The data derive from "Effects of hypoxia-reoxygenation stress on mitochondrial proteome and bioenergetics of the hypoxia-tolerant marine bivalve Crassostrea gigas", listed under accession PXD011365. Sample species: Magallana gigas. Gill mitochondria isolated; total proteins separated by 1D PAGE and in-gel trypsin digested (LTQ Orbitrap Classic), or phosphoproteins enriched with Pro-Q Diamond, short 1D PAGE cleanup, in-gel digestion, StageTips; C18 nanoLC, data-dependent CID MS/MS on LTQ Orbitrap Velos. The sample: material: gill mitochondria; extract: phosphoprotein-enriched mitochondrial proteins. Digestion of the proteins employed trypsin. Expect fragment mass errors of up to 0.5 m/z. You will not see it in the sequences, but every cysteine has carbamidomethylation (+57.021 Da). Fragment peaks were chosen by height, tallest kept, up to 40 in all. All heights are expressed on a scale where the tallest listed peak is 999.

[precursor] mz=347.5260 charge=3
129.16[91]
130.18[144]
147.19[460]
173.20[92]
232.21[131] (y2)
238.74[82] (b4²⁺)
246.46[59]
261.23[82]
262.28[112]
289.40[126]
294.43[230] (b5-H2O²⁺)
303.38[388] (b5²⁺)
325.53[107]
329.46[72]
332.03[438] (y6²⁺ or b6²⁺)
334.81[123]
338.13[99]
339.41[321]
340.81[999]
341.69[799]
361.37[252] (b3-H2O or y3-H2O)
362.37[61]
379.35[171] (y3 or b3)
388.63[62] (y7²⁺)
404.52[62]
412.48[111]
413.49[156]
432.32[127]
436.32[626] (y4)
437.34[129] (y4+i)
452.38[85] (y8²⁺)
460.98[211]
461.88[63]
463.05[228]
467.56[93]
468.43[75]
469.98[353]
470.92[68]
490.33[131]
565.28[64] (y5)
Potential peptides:
1) HKLPEGFGR - 0.99
Mods: none | Calculated mass: 1039.5563 Da | Mass error: -0.1 ppm | Matched intensity: 33% | Backbone bonds with an ion: 5 of 8 | Order taken from the database: L3-P4, G6-F7, G8-R9